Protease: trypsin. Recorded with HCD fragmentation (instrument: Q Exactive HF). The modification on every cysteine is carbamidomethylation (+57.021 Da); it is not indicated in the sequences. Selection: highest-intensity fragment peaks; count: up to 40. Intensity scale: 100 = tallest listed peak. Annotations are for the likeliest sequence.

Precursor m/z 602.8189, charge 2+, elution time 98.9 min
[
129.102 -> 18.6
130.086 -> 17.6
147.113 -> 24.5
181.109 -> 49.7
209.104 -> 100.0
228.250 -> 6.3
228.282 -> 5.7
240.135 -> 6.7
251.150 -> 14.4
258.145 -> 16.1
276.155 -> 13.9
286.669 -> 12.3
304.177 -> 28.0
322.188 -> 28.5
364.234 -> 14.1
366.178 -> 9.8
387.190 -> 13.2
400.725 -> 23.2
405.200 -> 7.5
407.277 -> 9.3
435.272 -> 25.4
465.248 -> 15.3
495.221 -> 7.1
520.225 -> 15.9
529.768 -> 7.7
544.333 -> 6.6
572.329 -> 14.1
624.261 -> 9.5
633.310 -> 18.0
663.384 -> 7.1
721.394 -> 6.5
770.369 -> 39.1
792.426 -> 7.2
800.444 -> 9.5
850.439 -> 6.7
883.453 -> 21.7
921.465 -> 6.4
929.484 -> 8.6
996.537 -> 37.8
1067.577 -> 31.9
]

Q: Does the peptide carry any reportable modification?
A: Nope.

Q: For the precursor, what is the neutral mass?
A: The m/z less the proton mass (1.00728), all multiplied by 2, is 1203.623 Da.

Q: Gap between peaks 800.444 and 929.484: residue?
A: The gap amounts to 129.040; the matching residue is glutamate (E) at residue mass 129.043.

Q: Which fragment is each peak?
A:
129.102: y1-18
130.086: y1-17
147.113: y1
181.109: a2
209.104: b2
251.150: int IH
258.145: y2-18
276.155: y2
286.669: b5^2+
304.177: b3-18
322.188: b3
364.234: int LIH
366.178: int HLD
387.190: y3-18
400.725: b7^2+
405.200: y3
407.277: a4
435.272: b4
465.248: b8^2+
495.221: int HLDE
520.225: y4
529.768: b9^2+
544.333: a5
572.329: b5
633.310: y5
770.369: y6
800.444: b7
883.453: y7
929.484: b8
996.537: y8
1067.577: y9

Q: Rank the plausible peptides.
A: HALIHLDEEK (confidence 0.99)